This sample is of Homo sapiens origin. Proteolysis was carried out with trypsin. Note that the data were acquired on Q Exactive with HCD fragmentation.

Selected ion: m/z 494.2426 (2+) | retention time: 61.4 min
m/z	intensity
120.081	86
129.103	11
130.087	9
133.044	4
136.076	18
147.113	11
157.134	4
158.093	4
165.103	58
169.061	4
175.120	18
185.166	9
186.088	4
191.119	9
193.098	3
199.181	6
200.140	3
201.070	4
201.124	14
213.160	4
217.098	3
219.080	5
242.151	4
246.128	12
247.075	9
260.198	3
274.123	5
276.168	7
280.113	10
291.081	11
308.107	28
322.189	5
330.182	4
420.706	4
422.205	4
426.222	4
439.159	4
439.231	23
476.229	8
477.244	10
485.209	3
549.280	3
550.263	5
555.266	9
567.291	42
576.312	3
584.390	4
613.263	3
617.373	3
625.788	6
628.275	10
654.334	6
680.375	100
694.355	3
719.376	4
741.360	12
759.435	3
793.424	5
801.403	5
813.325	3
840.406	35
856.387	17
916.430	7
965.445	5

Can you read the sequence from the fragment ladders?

The neutral mass of the precursor (m/z 494.2426, 2+) is 986.471 Da.

y ladder (C-terminus first), start = water + proton (19.018):
y1 175.120: +156.102 = R
y2 276.168: +101.048 = T
y3 439.231: +163.063 = Y
y4 567.291: +128.060 = Q
y5 680.375: +113.084 = L/I
y6 840.406: +160.031 = C(+57.02)
End of the y ladder to MH+: 147.07 = F

Matched to FC[+57.0215]LQYTR, 986.464 Da calc. The masses do not tell L from I, so that choice is not read from the ladders.

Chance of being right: 99%
Annotated peaks: 120.081 (F immonium), 133.044 (C(cam) immonium), 136.076 (Y immonium), 158.093 (y1-NH3), 175.120 (y1), 242.151 (internal LQ), 246.128 (internal C[+57.0215]L-CO), 274.123 (internal C[+57.0215]L), 276.168 (y2), 280.113 (a2), 308.107 (b2), 420.706 (y6++), 422.205 (y3-NH3), 439.231 (y3), 549.280 (y4-H2O), 550.263 (y4-NH3), 567.291 (y4), 680.375 (y5), 840.406 (y6)